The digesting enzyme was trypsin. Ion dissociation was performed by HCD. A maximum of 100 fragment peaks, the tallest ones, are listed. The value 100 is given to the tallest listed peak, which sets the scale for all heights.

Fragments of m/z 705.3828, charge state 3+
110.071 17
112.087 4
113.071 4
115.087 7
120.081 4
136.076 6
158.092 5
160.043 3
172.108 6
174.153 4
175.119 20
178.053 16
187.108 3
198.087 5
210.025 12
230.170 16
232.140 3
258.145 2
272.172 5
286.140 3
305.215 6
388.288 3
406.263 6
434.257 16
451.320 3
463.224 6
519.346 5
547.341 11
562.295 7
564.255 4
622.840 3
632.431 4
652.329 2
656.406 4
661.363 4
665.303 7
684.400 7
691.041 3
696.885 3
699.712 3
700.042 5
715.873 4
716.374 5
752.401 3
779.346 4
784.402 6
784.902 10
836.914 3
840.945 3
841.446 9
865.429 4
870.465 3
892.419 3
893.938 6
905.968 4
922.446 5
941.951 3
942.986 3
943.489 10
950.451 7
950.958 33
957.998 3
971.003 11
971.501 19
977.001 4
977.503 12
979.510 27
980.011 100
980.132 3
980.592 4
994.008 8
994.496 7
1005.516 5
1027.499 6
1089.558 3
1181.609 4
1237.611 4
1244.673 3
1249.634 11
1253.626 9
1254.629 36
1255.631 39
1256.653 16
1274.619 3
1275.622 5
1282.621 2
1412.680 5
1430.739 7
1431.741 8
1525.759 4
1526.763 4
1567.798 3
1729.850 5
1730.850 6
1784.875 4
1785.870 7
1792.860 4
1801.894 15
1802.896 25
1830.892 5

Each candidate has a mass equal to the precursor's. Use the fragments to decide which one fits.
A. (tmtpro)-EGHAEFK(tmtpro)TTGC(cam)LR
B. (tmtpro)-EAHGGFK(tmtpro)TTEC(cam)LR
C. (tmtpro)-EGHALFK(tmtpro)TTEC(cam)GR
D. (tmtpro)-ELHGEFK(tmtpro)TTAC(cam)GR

(D)
b and y ions that find a matching peak: 3 for A, 3 for B, 4 for C and 15 for D.

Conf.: 99%
Explained peaks: 110.071 immonium H | 112.087 immonium R-17 | 120.081 immonium F | 158.092 y1-17 | 175.119 y1 | 232.140 y2 | 305.215 tag ion | 406.263 a1 | 434.257 b1 | 519.346 a2 | 547.341 b2 | 564.255 y5 | 622.840 y8^2 | 656.406 a3 | 665.303 y6 | 684.400 b3 | 699.712 p-17^3 | 700.042 p-17^3 isotope | 715.873 y10^2 | 716.374 y10^2 isotope | 784.402 y11^2 | 784.902 y11^2 isotope | 840.945 y12^2 | 870.465 b5 | 1244.673 y8 | 1430.739 y10 | 1431.741 y10 isotope | 1567.798 y11